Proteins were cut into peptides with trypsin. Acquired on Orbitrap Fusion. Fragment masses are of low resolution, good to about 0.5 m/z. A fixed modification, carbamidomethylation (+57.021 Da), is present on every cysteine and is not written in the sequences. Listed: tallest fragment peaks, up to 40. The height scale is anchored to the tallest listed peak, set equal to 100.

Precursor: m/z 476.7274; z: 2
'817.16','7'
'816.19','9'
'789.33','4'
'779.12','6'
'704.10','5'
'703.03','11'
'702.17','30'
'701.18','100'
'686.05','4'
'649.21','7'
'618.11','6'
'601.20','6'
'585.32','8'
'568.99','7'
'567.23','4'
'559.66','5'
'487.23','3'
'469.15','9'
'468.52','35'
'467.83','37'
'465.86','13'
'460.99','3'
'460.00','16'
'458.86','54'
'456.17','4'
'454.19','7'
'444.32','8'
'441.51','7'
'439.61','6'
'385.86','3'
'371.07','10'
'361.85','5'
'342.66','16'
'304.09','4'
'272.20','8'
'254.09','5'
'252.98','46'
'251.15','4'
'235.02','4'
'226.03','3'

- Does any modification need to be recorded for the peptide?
  No, there is none to report.

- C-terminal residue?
  Arginine, symbol R.

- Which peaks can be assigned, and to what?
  {"272.20": "y(2)", "487.23": "y(4)", "601.20": "y(5)", "789.33": "y(7)", "251.15": "b(2)", "465.86": "b(4)", "567.23": "b(5)", "469.15": "y(4)-H2O", "342.66": "y(6)-H2O(2+)", "467.83": "precursor-H2O(2+)", "468.52": "precursor-NH3(2+)"}

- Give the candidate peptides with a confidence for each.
  YSTNTNPR (prob. 0.99)

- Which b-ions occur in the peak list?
  b2, b4 and b5.

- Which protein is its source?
  glutamate synthase (ferredoxin) (KP509_38G027700, A0A8T2Q2J3), residues 310 to 317.

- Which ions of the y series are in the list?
  y2, y4, y5 and y7.